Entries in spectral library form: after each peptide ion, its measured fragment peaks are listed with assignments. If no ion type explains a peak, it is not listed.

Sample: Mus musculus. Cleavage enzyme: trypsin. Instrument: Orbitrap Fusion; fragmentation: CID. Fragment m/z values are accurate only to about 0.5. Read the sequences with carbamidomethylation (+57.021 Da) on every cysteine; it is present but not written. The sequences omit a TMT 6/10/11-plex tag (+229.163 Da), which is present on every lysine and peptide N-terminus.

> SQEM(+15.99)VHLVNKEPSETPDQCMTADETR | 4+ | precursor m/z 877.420
405.37/184 (y(3)); 479.67/777 (b(6) 2+);
535.88/309 (b(7) 2+); 574.39/177 (b(3));
585.63/339 (b(8) 2+); 591.24/999 (y(5));
662.74/607 (y(11) 2+); 692.35/361 (y(6));
693.40/175 (y(6) isotope); 721.39/184 (b(4));
729.10/805 (b(15) 3+); 799.79/871 (b(17) 3+);
820.95/716 (y(14) 2+ or b(10) 2+); 823.39/300 (y(7));
896.74/239 (y(21) 3+); 983.35/211 (y(8));
1042.20/205 (b(14) 2+); 1092.62/219 (b(15) 2+);
1111.30/239 (y(9)); 1323.37/384 (y(11));
1324.35/303 (y(11) isotope)
Confidence: 99%

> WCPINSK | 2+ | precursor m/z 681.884
376.49/189 (y(1)); 388.39/122 (a(1));
416.36/399 (b(1)); 417.37/69 (b(1) isotope);
463.44/130 (y(2)); 464.38/40 (y(2) isotope);
474.66/125 (y(6) 2+); 548.29/203 (a(2));
576.40/734 (b(2)); 786.41/150 (b(4));
787.50/999 (y(5)); 788.64/307 (y(5) isotope);
900.53/77 (b(5)); 947.54/605 (y(6));
948.56/209 (y(6) isotope); 987.37/60 (b(6))
Confidence: 95%

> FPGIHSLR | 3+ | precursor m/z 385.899
110.33/52 (imm(H)); 175.40/85 (y(1));
248.03/367 (y(4)-H2O 2+); 256.98/956 (y(4) 2+);
288.40/91 (y(2)); 313.44/40 (y(5) 2+);
357.36/28 (y(3)-H2O); 375.44/917 (y(3));
376.46/272 (y(3) isotope); 377.52/286 (b(1));
380.25/999 (prec-H2O 3+); 390.40/55 (y(7) 2+);
391.59/197 (b(5) 2+); 434.91/65 (b(6) 2+);
491.41/30 (b(7) 2+); 512.40/539 (y(4));
513.42/150 (y(4) isotope); 531.43/602 (b(3));
532.44/175 (b(3) isotope); 644.43/663 (b(4));
645.56/271 (b(4) isotope)
Confidence: 99%

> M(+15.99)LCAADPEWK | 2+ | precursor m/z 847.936
376.40/74 (y(1)); 562.35/109 (y(2));
563.28/43 (y(2) isotope); 788.46/999 (y(4));
789.51/445 (y(4) isotope); 838.80/101 (prec-H2O 2+);
907.36/549 (b(6)); 908.35/292 (b(6) isotope)
Confidence: 95%

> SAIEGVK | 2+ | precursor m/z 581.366
317.38/132 (b(1)); 376.45/567 (y(1));
388.34/205 (b(2)); 473.46/96 (a(3));
501.44/217 (b(3)); 532.47/448 (y(3));
572.14/999 (prec-H2O 2+); 630.43/260 (b(4));
631.58/95 (b(4) isotope); 661.39/283 (y(4));
669.43/185 (b(5)-H2O); 687.47/137 (b(5));
774.46/151 (y(5)); 786.36/264 (b(6));
845.49/191 (y(6))
Confidence: 99%